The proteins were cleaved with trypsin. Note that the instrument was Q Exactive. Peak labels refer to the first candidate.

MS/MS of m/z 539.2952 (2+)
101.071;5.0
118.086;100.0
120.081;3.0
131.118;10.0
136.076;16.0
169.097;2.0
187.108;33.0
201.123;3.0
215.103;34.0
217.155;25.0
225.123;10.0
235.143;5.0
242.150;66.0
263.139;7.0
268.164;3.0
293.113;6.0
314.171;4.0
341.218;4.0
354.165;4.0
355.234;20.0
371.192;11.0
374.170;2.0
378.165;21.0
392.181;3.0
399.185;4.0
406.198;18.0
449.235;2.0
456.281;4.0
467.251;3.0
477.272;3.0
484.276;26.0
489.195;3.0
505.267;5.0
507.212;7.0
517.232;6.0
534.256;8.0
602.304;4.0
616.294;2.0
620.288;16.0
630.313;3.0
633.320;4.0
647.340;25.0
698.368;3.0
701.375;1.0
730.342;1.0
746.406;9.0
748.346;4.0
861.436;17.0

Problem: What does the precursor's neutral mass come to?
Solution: First m/z − 1.00728, then × 2: 1076.576 Da.

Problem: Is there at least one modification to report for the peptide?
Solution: The answer is no.

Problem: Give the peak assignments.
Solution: y1 +V 118.086; y2 +V 217.155; b2 +LQ 242.150; b3 +L 355.234; b4 +E 484.276; b5 +Y 647.340; b6 +V 746.406; b7 +D 861.436; y3-H2O 314.171; b2-NH3 225.123; b4-NH3 467.251; b5-NH3 630.313; a4 456.281; int VD-CO 187.108; int VD 215.103; int YV-CO 235.143; int YV 263.139; int EY 293.113; int QLE 371.192; int EYV-H2O 374.170; int YVD 378.165; int EYV 392.181; int LEY 406.198; int LEYV 505.267; int EYVD 507.212; int QLEY 534.256; Imm-Q 101.071; Imm-Y 136.076

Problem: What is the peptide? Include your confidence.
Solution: {"LQLEYVDVV": 0.99}

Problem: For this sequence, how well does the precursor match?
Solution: Error +0.4 ppm vs. calculated m/z 539.2950.

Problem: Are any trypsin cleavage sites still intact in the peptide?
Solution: No.

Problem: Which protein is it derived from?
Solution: Voltage-gated potassium channel subunit beta-1 (Kcnab1, P63143), residues 181 to 189; number of other genes with the same peptide: 1.